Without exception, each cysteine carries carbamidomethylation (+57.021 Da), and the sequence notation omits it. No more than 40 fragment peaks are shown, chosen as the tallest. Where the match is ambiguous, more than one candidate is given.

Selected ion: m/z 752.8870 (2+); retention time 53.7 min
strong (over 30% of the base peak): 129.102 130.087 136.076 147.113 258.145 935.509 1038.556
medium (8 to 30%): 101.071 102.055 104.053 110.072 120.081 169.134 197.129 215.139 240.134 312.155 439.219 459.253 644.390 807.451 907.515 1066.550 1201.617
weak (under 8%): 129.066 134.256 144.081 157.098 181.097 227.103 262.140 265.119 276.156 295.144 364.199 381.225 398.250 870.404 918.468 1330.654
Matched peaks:
147.113 → y1 +K
276.156 → y2 +E
439.219 → y3 +Y
398.250 → b3 +QLR
644.390 → b5 +VF
807.451 → b6 +Y
935.509 → b7 +Q
1066.550 → b8 +M
129.102 → y1-H2O
130.087 → y1-NH3
258.145 → y2-H2O
381.225 → b3-NH3
459.253 → b7-H2O++
101.071 → a1
907.515 → a7
1038.556 → a8
102.055 → immonium E
104.053 → immonium M
120.081 → immonium F
136.076 → immonium Y
Candidate: QLRVFYQMYEK [99%]
Molecular formula: C70H105N17O18S
Intensity explained: 74%
Bonds covered: 7 of 10
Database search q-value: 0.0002
Species: Mus musculus
Neutral mass: 1503.759 Da
Residues the ladder does not order: Q1-R3, V4-F5

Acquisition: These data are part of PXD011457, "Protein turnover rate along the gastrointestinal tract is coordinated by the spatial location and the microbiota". The sample derives from Mus musculus. The study measures protein turnover and expression of intestinal epithelial cell proteins in mice by in vivo stable isotope labelling over time. Five intestinal segments are compared, and germ-free mice are compared with conventionally raised mice. The sample: fraction: SAX fraction pH 3. Cleaved with trypsin. Fragmentation was done with HCD.